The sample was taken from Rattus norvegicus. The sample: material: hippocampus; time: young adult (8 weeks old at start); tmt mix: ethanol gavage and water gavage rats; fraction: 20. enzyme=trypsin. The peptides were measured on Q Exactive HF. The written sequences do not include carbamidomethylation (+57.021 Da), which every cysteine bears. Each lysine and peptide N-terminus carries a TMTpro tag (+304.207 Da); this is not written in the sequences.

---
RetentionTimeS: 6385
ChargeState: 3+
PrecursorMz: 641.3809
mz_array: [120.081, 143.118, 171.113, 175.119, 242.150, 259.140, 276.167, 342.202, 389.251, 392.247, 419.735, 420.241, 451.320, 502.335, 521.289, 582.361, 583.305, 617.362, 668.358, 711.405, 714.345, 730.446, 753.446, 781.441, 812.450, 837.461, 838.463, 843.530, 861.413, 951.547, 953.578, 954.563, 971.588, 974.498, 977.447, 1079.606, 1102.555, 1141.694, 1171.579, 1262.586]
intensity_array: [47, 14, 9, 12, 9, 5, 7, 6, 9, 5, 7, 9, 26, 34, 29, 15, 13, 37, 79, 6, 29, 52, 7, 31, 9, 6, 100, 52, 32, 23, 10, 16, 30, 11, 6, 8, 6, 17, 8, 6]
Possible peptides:
1. SEFIGLQLLDILTR	near certain, 99%
Molecular formula: C82[13C]7H149N19[15N]2O25
Matched intensity: 77%
Cleavages seen: 13 of 13
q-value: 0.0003
Protein match: Inverted formin 2 (Inf2, A0ABK0LVR6)
Location: 244-257
Organism: Rattus norvegicus
Neutral mass: 1921.121 Da
Peak assignments: 175.119 is y1+ | 276.167 is y2+ | 389.251 is y3+ | 502.335 is y4+ | 617.362 is y5+ | 730.446 is y6+ | 843.530 is y7+ | 971.588 is y8+ | 1141.694 is y10+ | 392.247 is b1+ | 521.289 is b2+ | 668.358 is b3+ | 781.441 is b4+ | 838.463 is b5+ | 951.547 is b6+ | 1079.606 is b7+ | 259.140 is y2-NH3+ | 953.578 is y8-H2O+ | 954.563 is y8-NH3+ | 753.446 is a4+ | 143.118 is internal IG-CO | 171.113 is internal IG | 242.150 is internal LQ | 342.202 is internal LLD | 120.081 is imm. F